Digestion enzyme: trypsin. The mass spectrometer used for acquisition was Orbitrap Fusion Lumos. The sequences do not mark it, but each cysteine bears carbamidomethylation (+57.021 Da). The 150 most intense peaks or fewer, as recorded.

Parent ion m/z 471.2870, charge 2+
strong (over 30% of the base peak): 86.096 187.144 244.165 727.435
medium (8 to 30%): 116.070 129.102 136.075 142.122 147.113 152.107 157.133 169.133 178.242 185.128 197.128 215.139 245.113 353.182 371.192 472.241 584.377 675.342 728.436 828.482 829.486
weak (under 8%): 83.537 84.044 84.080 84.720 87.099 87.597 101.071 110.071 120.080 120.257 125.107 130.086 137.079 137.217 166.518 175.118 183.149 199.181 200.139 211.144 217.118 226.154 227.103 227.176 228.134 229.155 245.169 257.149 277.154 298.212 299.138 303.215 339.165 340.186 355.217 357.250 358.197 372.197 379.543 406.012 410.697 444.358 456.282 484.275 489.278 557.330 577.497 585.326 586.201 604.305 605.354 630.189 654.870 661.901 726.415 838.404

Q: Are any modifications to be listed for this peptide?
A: Yes. Present: methylation on E3.

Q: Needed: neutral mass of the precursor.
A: Taking the proton mass 1.00728 off the m/z and then multiplying by 2 gives 940.559 Da.

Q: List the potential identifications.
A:
#1 LTE(me)INIPK - 0.90

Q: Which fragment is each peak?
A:
m/z 147.113: y1
m/z 244.165: y2
m/z 357.250: y3
m/z 584.377: y5
m/z 727.435: y6
m/z 828.482: y7
m/z 215.139: b2
m/z 358.197: b3
m/z 585.326: b5
m/z 129.102: y1-H2O
m/z 130.086: y1-NH3
m/z 226.154: y2-H2O
m/z 355.217: y6-H2O²⁺
m/z 197.128: b2-H2O
m/z 340.186: b3-H2O
m/z 187.144: a2
m/z 557.330: a5
m/z 183.149: int. IP-CO
m/z 200.139: int. IN-CO
m/z 211.144: int. IP
m/z 217.118: int. TE(me)-CO
m/z 227.103: int. TE(me)-H2O
m/z 228.134: int. IN
m/z 229.155: int. E(me)I-CO
m/z 245.113: int. TE(me)
m/z 257.149: int. E(me)I
m/z 353.182: int. E(me)IN-H2O
m/z 371.192: int. E(me)IN
m/z 472.241: int. TE(me)IN
m/z 484.275: int. E(me)INI
m/z 84.080: imm. K-NH3
m/z 86.096: imm. L/I
m/z 87.099: imm. L/I isotope
m/z 245.169: y2 isotope
m/z 372.197: int. E(me)IN isotope
m/z 728.436: y6 isotope
m/z 829.486: y7 isotope

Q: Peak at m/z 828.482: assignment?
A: At m/z 828.482 the ion is y7, which denotes the last 7 residues (TEINIPK), charge 1+.